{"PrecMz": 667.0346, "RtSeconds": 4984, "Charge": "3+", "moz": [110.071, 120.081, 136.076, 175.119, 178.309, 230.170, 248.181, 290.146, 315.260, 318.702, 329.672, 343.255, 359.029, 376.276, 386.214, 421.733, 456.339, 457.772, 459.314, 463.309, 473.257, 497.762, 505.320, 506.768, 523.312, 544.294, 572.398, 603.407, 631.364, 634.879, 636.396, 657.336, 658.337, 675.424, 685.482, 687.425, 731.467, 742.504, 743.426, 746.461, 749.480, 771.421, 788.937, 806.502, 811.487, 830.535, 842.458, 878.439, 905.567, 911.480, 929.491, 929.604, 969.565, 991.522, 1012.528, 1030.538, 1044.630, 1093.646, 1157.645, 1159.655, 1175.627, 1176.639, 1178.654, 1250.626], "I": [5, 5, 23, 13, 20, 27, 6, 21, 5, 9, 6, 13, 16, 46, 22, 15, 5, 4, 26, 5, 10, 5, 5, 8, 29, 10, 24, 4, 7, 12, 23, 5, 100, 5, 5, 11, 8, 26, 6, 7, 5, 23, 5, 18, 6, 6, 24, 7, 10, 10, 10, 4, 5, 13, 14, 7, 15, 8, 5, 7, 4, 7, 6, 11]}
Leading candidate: (+229.16)-AGDANIASTYGLLM(+15.99)K(+229.16), high, 99%
Modified residues: a TMT 6/10/11-plex tag on the N-terminus, oxidation on M14 and a TMT 6/10/11-plex tag on K15
Formula: C82[13C]8H149N19[15N]2O27S
Calculated mass: 1998.0862 Da
Mass error: -2.1 ppm
Backbone bonds with an ion: 12 of 14
Assignments:
b5	658.337
y1	376.276
y2	523.312
tag ion	230.170
y2-CH4SO	459.314
y5-CH4SO	742.504
b7	842.458
y3-CH4SO	572.398
y3	636.396
b6	771.421
imm. Y	136.076
y5	806.502
b9-H2O	1012.528
b11	1250.626
b8	929.491
b4	544.294
b8-H2O	911.480
b3	473.257
y6-CH4SO	905.567
y3 2+	318.702
y8-CH4SO	1093.646
y4-H2O	731.467
b9	1030.538
a6	743.426
y4-CH4SO	685.482
y6	969.565
y8	1157.645
y4	749.480

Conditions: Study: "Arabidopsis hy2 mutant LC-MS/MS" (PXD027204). Species sampled: Arabidopsis thaliana. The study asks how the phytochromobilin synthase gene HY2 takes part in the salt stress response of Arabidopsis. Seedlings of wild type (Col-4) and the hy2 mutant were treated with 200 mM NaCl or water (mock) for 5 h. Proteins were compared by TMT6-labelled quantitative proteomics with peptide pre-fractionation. The sample: strain: Col-4; material: seedlings; genotype: wild type; medium: half-strength Murashige and Skoog, 1% sucrose, agar; fraction: 5. The sample was digested using trypsin. Which instrument and fragmentation? Orbitrap Fusion Lumos and HCD.